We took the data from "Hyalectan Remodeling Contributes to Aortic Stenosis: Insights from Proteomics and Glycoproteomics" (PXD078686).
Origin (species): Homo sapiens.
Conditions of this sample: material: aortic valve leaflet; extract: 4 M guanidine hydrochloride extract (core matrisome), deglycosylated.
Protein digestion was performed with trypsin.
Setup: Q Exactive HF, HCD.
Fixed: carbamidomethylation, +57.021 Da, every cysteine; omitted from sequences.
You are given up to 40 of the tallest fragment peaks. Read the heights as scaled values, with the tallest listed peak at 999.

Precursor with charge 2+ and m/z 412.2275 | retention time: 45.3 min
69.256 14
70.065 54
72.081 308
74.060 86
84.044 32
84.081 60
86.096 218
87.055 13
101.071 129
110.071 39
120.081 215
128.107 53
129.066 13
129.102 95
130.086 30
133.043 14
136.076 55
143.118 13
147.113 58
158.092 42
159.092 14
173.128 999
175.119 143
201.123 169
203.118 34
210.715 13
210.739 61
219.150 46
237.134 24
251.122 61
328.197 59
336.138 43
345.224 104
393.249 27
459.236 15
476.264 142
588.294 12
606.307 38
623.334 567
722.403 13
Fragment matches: 175.119 = y1 +R, 345.224 = y3 +GL, 476.264 = y4 +M, 623.334 = y5 +F, 201.123 = b2 +SI, 158.092 = y1-17, 328.197 = y3-17, 459.236 = y4-17, 606.307 = y5-17, 173.128 = a2, 336.138 = int. FMG, 86.096 = imm. L/I, 120.081 = imm. F
Proposed peptide: SIFMGLR (prob. 98%)
Chemical formula: C37H62N10O9S; Error: -2.1 ppm; Cleavages seen: 4 of 6; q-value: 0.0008; Source protein: Transcription factor RFX3 (RFX3, P48380); Position in protein: 231-237; Precursor neutral mass: 822.440 Da; Residues the ladder does not order: S1-I2, G5-L6